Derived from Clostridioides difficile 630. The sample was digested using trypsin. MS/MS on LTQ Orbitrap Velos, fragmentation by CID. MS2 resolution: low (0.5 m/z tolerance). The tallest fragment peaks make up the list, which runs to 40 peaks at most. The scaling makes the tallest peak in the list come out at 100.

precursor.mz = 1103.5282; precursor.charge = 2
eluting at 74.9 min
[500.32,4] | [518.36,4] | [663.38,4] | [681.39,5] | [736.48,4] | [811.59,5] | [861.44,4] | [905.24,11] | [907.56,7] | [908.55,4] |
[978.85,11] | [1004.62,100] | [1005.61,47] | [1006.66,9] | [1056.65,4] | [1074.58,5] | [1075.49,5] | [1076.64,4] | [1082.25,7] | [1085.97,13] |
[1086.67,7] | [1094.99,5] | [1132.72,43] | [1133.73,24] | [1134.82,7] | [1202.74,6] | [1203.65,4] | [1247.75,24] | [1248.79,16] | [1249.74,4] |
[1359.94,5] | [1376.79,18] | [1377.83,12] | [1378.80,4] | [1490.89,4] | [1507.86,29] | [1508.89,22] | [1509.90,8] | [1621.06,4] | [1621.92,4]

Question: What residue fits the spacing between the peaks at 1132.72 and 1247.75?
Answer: Delta = 115.03; match: aspartate (D) (residue mass 115.03).

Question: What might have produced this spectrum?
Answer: YSFSTIMEDKPGNFAELTR
Probability: 0.99

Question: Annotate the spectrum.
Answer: y4 (518.36), y6 +FA (736.48), y8 +GN (907.56), y9 +P (1004.62), y10 +K (1132.72), y11 +D (1247.75), y12 +E (1376.79), y13 +M (1507.86), y15++ +TI (861.44), y16++ +S (905.24), y17++ +F (978.85), b9 (1074.58), b10 +K (1202.74), y4-H2O (500.32), y13-NH3 (1490.89), b6-H2O (681.39), b9-H2O (1056.65), y8 M+1 (908.55), y9 M+1 (1005.61), y10 M+1 (1133.73), b10 M+1 (1203.65), y11 M+1 (1248.79), y12 M+1 (1377.83), y13 M+1 (1508.89)

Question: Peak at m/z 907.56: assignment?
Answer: At m/z 907.56 the ion is y8, which denotes the last 8 residues (GNFAELTR), charge 1+.

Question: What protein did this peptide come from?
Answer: L-threonine dehydratase catabolic TdcB (tdcB, Q182J9), residues 330 to 348.